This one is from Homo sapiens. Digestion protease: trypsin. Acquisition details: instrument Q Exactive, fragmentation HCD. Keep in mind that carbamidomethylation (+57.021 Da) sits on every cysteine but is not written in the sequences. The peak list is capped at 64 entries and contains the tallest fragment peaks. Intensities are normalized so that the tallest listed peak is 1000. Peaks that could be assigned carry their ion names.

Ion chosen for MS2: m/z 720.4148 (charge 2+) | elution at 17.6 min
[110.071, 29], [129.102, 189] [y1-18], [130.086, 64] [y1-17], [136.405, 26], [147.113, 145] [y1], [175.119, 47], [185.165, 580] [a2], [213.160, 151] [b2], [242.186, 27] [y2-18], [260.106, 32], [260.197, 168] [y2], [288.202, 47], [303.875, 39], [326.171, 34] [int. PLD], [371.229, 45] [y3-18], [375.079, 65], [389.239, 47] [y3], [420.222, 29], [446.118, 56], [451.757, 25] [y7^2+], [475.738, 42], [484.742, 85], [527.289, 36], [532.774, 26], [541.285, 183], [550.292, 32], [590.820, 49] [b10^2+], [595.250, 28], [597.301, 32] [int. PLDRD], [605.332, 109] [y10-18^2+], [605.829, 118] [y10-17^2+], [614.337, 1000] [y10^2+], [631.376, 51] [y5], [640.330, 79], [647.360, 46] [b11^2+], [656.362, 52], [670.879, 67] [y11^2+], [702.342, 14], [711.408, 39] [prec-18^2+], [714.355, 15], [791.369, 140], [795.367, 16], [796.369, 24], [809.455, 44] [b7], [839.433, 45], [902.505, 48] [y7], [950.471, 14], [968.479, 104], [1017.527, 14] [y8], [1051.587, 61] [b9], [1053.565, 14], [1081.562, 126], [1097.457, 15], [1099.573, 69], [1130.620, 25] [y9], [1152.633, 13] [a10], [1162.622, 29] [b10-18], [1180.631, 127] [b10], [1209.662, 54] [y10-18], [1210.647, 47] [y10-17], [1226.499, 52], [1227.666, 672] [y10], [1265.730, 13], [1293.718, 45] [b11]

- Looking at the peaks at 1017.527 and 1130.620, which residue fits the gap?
  The gap comes to 113.093. The residue that fits is leucine or isoleucine (L/I), residue mass 113.084.

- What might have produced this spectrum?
  1. VIPLDRDNKELK - 0.99

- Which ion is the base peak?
  It is y10^2+ at m/z 614.337: the last 10 residues (PLDRDNKELK), charge 2+.

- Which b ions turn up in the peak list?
  b2, b7, b9, b10 and b11.

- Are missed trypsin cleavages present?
  The peptide has 2, after R6 and K9.